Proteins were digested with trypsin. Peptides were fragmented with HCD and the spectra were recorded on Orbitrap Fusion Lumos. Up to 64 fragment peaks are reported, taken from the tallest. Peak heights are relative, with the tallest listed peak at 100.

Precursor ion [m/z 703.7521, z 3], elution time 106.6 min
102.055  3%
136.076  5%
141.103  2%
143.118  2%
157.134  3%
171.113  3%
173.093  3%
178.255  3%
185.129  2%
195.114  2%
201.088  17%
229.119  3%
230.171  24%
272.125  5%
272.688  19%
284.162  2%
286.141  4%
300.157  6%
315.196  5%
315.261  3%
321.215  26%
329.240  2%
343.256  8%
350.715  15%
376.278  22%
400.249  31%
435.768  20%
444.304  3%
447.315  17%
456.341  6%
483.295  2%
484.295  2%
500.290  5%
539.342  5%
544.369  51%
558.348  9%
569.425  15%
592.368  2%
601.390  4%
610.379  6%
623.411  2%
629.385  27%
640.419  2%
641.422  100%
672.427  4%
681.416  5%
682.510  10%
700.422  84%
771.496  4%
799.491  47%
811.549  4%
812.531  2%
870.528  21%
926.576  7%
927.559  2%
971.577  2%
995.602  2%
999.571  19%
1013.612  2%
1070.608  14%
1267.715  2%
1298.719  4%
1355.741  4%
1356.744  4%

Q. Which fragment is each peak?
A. 376.278 -> y1 +K[TMT6plex], 447.315 -> y2 +A, 544.369 -> y3 +P, 272.688 -> y3^2, 641.422 -> y4 +P, 321.215 -> y4^2, 343.256 -> b1 +[TMT6plex]-I, 444.304 -> b2 +T, 558.348 -> b3 +N, 629.385 -> b4 +A, 700.422 -> b5 +A, 799.491 -> b6 +V, 870.528 -> b7 +A, 999.571 -> b8 +E, 1070.608 -> b9 +A, 1298.719 -> b11 +LD, 1355.741 -> b12 +G, 623.411 -> y4-18, 315.261 -> a1, 601.390 -> a4, 672.427 -> a5, 771.496 -> a6, 971.577 -> a8, 143.118 -> internal-AV-28, 157.134 -> internal-AL-28, 171.113 -> internal-AV, 173.093 -> internal-AE-28, 185.129 -> internal-AL, 195.114 -> internal-PP, 201.088 -> internal-AE, 229.119 -> internal-LD, 272.125 -> internal-AEA, 286.141 -> internal-LDG, 300.157 -> internal-VAE, 102.055 -> imm. E, 230.171 -> tag ion, 1356.744 -> b12 M+1

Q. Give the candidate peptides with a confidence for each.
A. [TMT6plex]-ITNAAVAEALDGLPPAK[TMT6plex] (0.99)